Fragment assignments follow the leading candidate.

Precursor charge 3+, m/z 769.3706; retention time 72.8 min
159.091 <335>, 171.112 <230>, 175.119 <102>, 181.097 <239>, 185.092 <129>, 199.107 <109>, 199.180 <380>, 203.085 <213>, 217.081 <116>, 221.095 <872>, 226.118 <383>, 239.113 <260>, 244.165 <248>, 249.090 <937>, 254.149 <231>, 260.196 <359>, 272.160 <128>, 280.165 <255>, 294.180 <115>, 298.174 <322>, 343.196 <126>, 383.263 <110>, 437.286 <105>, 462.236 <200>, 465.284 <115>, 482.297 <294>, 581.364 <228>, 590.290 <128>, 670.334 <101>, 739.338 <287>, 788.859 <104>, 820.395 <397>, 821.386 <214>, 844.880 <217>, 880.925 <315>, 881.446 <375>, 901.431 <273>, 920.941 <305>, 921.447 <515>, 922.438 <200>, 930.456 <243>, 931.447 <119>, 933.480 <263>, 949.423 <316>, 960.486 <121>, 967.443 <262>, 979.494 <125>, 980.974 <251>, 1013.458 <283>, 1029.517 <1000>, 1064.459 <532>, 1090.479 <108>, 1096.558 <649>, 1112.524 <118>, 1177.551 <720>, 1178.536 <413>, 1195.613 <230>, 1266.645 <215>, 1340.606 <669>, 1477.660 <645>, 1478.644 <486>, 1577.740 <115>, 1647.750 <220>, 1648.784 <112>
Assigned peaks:
| m/z | ion |
|---|---|
| 462.236 | y3 |
| 590.290 | y4 |
| 820.395 | y6 |
| 949.423 | y7 |
| 1064.459 | y8 |
| 1177.551 | y9 |
| 1340.606 | y10 |
| 1477.660 | y11 |
| 739.338 | y11^2 |
| 788.859 | y12^2 |
| 1647.750 | y13 |
| 880.925 | y14^2 |
| 930.456 | y15^2 |
| 980.974 | y16^2 |
| 1029.517 | y17^2 |
| 249.090 | b2 |
| 921.447 | y15-H2O^2 |
| 185.092 | b2-CH4SO |
| 670.334 | b12-H2O^2 |
| 221.095 | a2 |
| 171.112 | int. AV |
| 181.097 | int. TP-H2O |
| 199.107 | int. TP |
| 280.165 | int. PTV-H2O |
| 298.174 | int. PTV |
| 383.263 | int. VIAV |
| 482.297 | int. PTVIA |
| 581.364 | int. PTVIAV |
| 159.091 | imm. W |
Ranked matches:
- M[Oxidation]TPTVIAVHYLDETEQWEK (secure)
Mods: oxidation on M1; Molecular formula: C103H156N24O34S; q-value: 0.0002; Precursor neutral mass: 2305.090 Da

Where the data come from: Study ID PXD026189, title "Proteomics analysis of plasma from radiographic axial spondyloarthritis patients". Sample origin: Homo sapiens. The sample: material: depleted plasma; treatment: adalimumab; clinical group: axial spondyloarthritis, non-responder. Digestion enzyme: trypsin. Instrument: Q Exactive HF.